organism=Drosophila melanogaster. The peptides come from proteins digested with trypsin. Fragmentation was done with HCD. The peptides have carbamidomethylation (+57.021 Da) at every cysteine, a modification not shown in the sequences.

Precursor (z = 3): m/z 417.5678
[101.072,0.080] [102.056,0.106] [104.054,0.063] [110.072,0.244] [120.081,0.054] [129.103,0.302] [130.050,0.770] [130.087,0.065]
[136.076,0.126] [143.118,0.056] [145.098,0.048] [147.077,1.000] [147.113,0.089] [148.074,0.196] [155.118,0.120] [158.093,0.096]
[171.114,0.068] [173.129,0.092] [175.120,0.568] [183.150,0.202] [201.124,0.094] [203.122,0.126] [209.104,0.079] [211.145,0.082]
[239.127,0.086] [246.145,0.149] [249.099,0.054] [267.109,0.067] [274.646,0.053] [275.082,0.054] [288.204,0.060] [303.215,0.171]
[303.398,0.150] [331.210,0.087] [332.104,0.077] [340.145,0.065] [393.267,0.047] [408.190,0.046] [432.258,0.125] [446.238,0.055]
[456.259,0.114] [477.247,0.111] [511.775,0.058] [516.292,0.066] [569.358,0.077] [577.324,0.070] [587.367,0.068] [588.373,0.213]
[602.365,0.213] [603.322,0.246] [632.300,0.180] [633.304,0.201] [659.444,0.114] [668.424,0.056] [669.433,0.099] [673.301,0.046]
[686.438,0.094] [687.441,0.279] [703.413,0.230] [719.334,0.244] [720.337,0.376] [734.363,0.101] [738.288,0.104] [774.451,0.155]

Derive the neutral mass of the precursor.
1249.682 Da, i.e. (m/z − 1.00728) × 3.

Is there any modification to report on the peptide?
None.

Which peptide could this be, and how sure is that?
PLEHATGIEKR
Match confidence: 0.99

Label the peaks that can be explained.
175.12 (y1), 110.07 (Imm-H), 703.41 (y6), 602.37 (y5), 183.15 (a2), 303.22 (y2), 774.45 (y7), 432.26 (y3), 456.26 (y8++), 477.25 (b4), 102.06 (Imm-E), 158.09 (y1-NH3), 239.13 (b4++), 211.15 (b2), 577.32 (y10++), 511.78 (y9-H2O++), 274.65 (b5++)

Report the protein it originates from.
RH49324p (COX5B, Q86NN8), residues 66 to 76.

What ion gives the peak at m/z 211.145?
m/z 211.145 is identified as b2, representing the first 2 residues (PL), charge 1+.

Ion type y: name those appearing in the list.
y1, y2, y3, y5, y6, y7, y8 and y10.

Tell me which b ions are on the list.
b2, b4 and b5.